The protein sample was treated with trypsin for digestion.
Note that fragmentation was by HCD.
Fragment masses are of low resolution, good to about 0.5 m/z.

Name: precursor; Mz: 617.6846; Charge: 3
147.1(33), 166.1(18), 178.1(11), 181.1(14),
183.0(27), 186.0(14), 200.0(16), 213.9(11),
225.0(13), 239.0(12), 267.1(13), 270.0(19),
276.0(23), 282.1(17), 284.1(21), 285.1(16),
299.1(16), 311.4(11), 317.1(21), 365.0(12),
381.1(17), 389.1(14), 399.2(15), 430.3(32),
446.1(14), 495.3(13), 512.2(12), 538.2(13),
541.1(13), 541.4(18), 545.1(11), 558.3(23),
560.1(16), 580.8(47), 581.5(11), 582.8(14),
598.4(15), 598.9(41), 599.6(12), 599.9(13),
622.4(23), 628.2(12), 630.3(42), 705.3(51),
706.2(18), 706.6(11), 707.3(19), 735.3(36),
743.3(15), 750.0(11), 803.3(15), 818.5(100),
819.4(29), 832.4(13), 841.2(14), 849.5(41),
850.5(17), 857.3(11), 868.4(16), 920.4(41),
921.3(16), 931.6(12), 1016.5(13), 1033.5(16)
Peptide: KSNYELNAILFQLGIK
Confidence: confident
Modified residues: none; Chemical formula: C86H139N21O24; Monoisotopic mass: 1850.0302 Da; Precursor mass error: +1.0 ppm; Bond coverage: 10 of 15; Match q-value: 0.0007
Peak labels: y(1) at 147.1; y(3)-H2O at 299.1; y(3) at 317.1; y(4) at 430.3; y(5) at 558.3; b(5) at 622.4; y(6) at 705.3; y(6) M+1 at 706.2; a(6) at 707.3; b(6) at 735.3; y(7) at 818.5; y(7) M+1 at 819.4; b(7)-NH3 at 832.4; b(7) at 849.5; b(7) M+1 at 850.5; b(8) at 920.4; b(8) M+1 at 921.3; y(8) at 931.6; b(9) at 1033.5